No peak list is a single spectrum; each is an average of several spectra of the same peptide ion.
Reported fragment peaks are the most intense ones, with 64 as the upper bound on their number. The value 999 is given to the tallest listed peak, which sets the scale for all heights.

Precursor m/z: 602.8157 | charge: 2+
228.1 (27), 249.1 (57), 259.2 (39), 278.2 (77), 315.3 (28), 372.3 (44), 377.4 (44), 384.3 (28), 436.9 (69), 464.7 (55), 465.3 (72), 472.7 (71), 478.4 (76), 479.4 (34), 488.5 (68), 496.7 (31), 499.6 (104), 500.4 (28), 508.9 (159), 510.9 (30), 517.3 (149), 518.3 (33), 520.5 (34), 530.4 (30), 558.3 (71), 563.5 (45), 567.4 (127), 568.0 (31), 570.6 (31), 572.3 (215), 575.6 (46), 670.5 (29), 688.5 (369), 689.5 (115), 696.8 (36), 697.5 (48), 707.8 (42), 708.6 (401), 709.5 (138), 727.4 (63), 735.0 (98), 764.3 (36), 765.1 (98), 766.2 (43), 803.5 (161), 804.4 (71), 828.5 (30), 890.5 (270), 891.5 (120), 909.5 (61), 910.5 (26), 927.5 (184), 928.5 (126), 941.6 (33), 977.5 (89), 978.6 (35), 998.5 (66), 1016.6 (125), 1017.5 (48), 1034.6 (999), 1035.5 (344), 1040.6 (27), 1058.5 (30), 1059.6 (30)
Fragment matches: [(278.2, "y(2)+ +MK"), (377.4, "y(3)+ +V"), (478.4, "y(4)+ +T"), (688.5, "y(6)+ +PI"), (803.5, "y(7)+ +D"), (890.5, "y(8)+ +S"), (977.5, "y(9)+ +S"), (1034.6, "y(10)+ +G"), (567.4, "y(11)++ +V"), (228.1, "b(3)+ +AVG"), (315.3, "b(4)+ +S"), (517.3, "b(6)+ +SD"), (727.4, "b(8)+ +PI"), (828.5, "b(9)+ +T"), (927.5, "b(10)+ +V"), (1058.5, "b(11)+ +M"), (670.5, "y(6)-H2O+"), (1016.6, "y(10)-H2O+"), (508.9, "y(10)-H2O++"), (384.3, "b(5)-H2O+"), (909.5, "b(10)-H2O+"), (1040.6, "b(11)-H2O+"), (518.3, "b(6)+ iso1"), (689.5, "y(6)+ iso1"), (804.4, "y(7)+ iso1"), (891.5, "y(8)+ iso1"), (910.5, "b(10)-H2O+ iso1"), (928.5, "b(10)+ iso1"), (978.6, "y(9)+ iso1"), (1035.5, "y(10)+ iso1")]
Likeliest peptide: AVGSSDPITVMK
Chance of being right: 99%
Other possibilities: none in contention
Mods: none | Elemental formula: C51H89N13O18S | Calculated monoisotopic mass: 1203.6169 Da | Bonds covered: 10 of 11 | Protein: Probable hydroxyacylglutathione hydrolase glo2 (glo2, Q9UT36) | Protein positions: 236-247 | Protein's organism: Schizosaccharomyces pombe

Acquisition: Sampled organism(s): Schizosaccharomyces pombe. Note that fragmentation was by CID. Fragment m/z values are accurate only to about 0.5.